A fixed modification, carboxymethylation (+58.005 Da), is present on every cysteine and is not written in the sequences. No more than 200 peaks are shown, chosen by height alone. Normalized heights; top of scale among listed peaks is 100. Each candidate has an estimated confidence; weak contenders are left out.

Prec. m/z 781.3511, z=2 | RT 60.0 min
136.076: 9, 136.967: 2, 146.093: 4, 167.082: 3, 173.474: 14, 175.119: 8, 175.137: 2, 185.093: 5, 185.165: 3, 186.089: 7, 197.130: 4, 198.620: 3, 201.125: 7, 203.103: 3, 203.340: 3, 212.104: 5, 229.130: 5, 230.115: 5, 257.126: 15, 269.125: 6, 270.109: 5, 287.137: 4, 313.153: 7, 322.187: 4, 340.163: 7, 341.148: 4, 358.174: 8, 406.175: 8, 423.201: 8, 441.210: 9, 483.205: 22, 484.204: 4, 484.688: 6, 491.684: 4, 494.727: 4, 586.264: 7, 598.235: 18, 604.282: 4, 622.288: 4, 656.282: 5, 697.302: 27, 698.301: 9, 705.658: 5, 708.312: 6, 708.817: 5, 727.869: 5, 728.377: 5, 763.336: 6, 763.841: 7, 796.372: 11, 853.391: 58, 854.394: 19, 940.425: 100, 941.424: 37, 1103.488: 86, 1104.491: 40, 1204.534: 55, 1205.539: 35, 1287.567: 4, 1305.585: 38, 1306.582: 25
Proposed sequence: AGQTTYSGVVDCFR - confident, 99%
Formula: C66H100N18O24S | Calculated mass: 1560.6879 Da | Mass error: -0.1 ppm | Matched intensity: 84% | Protein match: Electrogenic aspartate/glutamate antiporter SLC25A12, mitochondrial (Slc25a12, Q8BH59) | Species: Mus musculus | Observed mass: 1560.688 Da | Order not fixed by the main ion series: A1-Q3
Peak identities:
940.43	y8
1103.49	y9
853.39	y7
1204.53	y10
1104.49	y9 M+1
1305.59	y11
941.42	y8 M+1
1205.54	y10 M+1
697.30	y5
1306.58	y11 M+1
483.21	y3
854.39	y7 M+1
598.24	y4
257.13	b3
796.37	y6
441.21	b5-H2O
136.08	Imm-Y
698.30	y5 M+1
358.17	b4
175.12	y1
340.16	b4-H2O
186.09	internal GQ
269.13	internal GQT-H2O
185.09	internal TT-H2O
229.13	a3
230.12	internal QT
212.10	internal QT-H2O
604.28	b6-H2O
1287.57	y11-H2O
322.19	y2
341.15	b4-NH3
287.14	internal GQT
622.29	b6
484.20	y3 M+1
203.10	internal TT

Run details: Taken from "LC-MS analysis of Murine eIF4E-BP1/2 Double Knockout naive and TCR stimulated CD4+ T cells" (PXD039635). Taxonomy: Mus musculus. Experimental condition: material: CD4+ T cells. Proteolysis: trypsin. Spectra were acquired on Orbitrap Fusion.